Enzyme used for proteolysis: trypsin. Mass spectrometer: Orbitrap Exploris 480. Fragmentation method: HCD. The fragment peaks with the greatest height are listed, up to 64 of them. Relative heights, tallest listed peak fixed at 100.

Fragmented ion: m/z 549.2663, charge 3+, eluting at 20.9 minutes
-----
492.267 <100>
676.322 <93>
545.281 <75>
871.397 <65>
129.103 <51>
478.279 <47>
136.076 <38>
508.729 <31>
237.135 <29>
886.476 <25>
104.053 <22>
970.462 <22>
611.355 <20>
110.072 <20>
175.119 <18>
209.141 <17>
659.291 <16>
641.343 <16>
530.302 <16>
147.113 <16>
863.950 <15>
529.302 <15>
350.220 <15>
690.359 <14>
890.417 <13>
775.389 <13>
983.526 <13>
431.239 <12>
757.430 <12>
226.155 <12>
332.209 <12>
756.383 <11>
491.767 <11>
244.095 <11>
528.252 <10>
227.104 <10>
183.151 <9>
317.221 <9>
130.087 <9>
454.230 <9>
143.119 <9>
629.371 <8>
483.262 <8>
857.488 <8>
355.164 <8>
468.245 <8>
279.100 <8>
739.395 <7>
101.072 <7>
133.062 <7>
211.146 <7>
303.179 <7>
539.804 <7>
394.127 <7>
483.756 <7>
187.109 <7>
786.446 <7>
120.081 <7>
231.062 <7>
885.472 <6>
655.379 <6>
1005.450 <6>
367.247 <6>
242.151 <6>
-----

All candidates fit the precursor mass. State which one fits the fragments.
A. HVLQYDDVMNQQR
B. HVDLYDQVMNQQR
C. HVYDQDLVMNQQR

A
Matched b and y ion counts: 14 for A, 9 for B and 9 for C.

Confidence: 0.99
Ions assigned: 676.322: y5, 545.281: y4, 871.397: b7, 478.279: b4, 136.076: Imm-Y, 237.135: b2, 104.053: Imm-M, 970.462: b8, 110.072: Imm-H, 175.119: y1, 209.141: a2, 659.291: y5-NH3, 641.343: b5, 350.220: b3, 890.417: y7, 775.389: y6, 431.239: y3, 332.209: b3-H2O, 528.252: y4-NH3, 279.100: int YD, 101.072: Imm-Q, 303.179: y2, 394.127: int YDD, 231.062: int DD, 1005.450: y8, 242.151: int LQ